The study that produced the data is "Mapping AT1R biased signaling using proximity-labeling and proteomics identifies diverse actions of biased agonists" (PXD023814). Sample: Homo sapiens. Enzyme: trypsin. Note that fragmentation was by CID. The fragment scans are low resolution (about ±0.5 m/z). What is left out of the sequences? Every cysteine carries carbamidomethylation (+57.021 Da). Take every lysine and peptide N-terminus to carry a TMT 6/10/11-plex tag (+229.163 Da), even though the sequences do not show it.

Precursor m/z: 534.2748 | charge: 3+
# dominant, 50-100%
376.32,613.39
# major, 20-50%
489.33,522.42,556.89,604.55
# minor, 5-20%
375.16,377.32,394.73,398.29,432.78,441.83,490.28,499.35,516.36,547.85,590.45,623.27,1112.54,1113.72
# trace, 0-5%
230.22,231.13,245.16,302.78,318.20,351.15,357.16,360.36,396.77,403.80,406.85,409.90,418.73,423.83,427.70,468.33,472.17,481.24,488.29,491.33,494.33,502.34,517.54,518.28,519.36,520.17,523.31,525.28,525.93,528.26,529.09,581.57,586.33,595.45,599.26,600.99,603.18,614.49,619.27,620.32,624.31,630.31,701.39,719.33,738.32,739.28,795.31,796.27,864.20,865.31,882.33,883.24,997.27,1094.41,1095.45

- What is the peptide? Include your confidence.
  1) TYEDGSDDLK	0.99

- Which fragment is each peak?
  y4^2 (360.36), y1 (376.32), y1 iso1 (377.32), y5-18^2 (394.73), b5^2 (398.29), y5^2 (403.80), b6^2 (441.83), y2 (489.33), b2 (494.33), b7^2 (499.35), b8-18^2 (547.85), b8^2 (556.89), y3 or b9-18^2 (604.55), b9^2 (613.39), b3 (623.27), b3 iso1 (624.31), y4 (719.33), b4 (738.32), b4 iso1 (739.28), b5 (795.31), b5 iso1 (796.27), b6 (882.33), b6 iso1 (883.24), b8-18 (1094.41), b8-18 iso1 (1095.45), b8 (1112.54), b8 iso1 (1113.72)

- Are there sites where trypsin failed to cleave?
  Zero.

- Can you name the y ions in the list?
  y1, y2, y4 and y5.

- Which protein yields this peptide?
  Drebrin (DBN1, Q16643), residues 33 to 42.

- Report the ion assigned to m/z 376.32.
  The ion at m/z 376.32 is y1, corresponding to the last residue (K), charge 1+.